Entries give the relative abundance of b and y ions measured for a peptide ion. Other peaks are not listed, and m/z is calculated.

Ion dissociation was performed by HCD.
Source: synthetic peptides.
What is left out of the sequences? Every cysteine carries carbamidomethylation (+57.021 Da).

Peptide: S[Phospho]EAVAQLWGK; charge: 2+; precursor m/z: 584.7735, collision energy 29
147.113	8	y1
204.134	20	y2
297.048	14	b2
368.085	33	b3
390.214	29	y3
401.235	3	y7(2+)
436.753	2	y8(2+)
467.154	4	b4
503.298	16	y4
631.356	18	y5
702.393	100	y6
801.462	99	y7
872.499	31	y8
1001.541	4	y9

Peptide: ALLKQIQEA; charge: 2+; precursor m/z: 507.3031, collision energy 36
185.128	100	b2
219.098	12	y2
298.213	22	b3
347.156	8	y3
426.307	18	b4
460.240	2	y4
554.366	98	b5
588.299	2	y5
667.450	67	b6
716.394	24	y6
795.509	14	b7
829.478	18	y7

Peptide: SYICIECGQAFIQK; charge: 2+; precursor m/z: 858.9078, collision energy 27
147.113	13	y1
251.103	78	b2
275.171	28	y2
364.187	31	b3
388.255	29	y3
524.217	28	b4
535.324	26	y4
606.361	22	y5
637.301	10	b5
677.318	26	y11(2+)
733.860	17	y12(2+)
766.344	6	b6
791.441	33	y7
926.375	3	b7
951.472	51	y8
983.396	1	b8
1080.514	100	y9
1111.455	4	b9
1182.492	7	b10
1193.598	53	y10
1329.560	5	b11
1353.629	57	y11
1442.644	1	b12
1466.713	9	y12

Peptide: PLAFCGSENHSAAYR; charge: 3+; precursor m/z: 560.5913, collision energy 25
211.144	17	b2
282.181	8	b3
352.677	2	y6(2+)
409.219	2	y3
409.699	2	y7(2+)
429.250	2	b4
480.257	2	y4
546.247	6	y10(2+)
557.243	3	b10(2+)
567.289	8	y5
600.759	2	b11(2+)
626.262	20	y11(2+)
699.796	31	y12(2+)
704.347	2	y6
735.315	100	y13(2+)
791.857	25	y14(2+)
818.390	2	y7
976.419	2	b9
1091.486	3	y10
1251.517	1	y11

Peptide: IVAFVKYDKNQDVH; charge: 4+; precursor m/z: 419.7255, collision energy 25
156.077	15	y1
213.160	11	b2
255.145	17	y2
284.197	1	b3
306.640	2	y5(2+)
370.172	2	y3
370.688	2	y6(2+)
415.879	3	y10(3+)
428.201	1	y7(2+)
464.902	15	y11(3+)
488.581	100	y12(3+)
498.231	2	y4
509.733	7	y8(2+)
521.604	55	y13(3+)
573.781	9	y9(2+)
612.274	2	y5
623.315	11	y10(2+)
696.849	13	y11(2+)
732.367	8	y12(2+)
1018.459	1	y8

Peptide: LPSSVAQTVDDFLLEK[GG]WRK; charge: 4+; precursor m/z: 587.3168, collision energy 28
147.113	1	y1
211.144	3	b2
303.214	2	y2
385.208	2	b4
484.277	13	b5
487.283	3	y6(2+)
489.293	2	y3
543.825	4	y7(2+)
555.314	17	b6
617.359	8	y8(2+)
674.872	16	y9(2+)
683.372	10	b7
731.431	4	y4
732.386	100	y10(2+)
734.051	2	b18(3+)
745.059	2	y18(3+)
781.920	37	y11(2+)
784.420	10	b8
832.444	45	y12(2+)
860.474	4	y5
896.473	6	y13(2+)
931.992	1	y14(2+)
973.558	5	y6
1086.642	2	y7

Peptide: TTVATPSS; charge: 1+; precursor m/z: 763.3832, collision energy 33
193.082	10	y2
203.103	15	b2
290.135	100	y3
302.171	17	b3
373.208	21	b4
391.182	22	y4
474.256	7	b5

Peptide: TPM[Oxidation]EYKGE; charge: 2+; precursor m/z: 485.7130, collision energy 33
148.060	7	y1
199.108	8	b2
205.082	14	y2
333.177	13	y3
346.143	1	b3
386.663	2	y6(2+)
412.186	2	b7(2+)
435.189	100	y7(2+)
475.186	5	b4
496.240	14	y4
625.283	14	y5
638.249	2	b5
772.318	21	y6
869.371	5	y7